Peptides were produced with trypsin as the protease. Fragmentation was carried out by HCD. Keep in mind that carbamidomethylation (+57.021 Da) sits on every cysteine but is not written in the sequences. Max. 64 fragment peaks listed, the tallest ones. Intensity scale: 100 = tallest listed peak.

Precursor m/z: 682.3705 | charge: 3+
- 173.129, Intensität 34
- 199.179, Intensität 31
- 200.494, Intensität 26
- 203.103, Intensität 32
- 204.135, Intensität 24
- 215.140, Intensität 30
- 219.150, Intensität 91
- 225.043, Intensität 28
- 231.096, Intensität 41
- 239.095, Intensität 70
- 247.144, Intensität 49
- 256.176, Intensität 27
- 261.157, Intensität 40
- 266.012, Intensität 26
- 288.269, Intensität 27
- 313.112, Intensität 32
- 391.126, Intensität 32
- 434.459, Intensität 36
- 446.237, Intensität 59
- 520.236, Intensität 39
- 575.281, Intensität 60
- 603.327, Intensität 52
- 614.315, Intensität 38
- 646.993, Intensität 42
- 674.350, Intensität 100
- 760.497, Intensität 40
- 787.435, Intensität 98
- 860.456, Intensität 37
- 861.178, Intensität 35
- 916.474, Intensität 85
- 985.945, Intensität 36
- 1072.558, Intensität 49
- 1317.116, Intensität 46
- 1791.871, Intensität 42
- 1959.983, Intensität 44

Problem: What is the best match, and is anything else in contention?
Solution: VFSGDIIQLGVEIVENANK
Match probability: 99%

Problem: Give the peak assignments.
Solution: y6+ 674.350; y7+ 787.435; a2+ 219.150; y8+ 916.474; y5+ 575.281; y4+ 446.237; y10+ 1072.558; b2+ 247.144; y2+ 261.157; b8+ 860.456

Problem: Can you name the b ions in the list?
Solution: b2 and b8.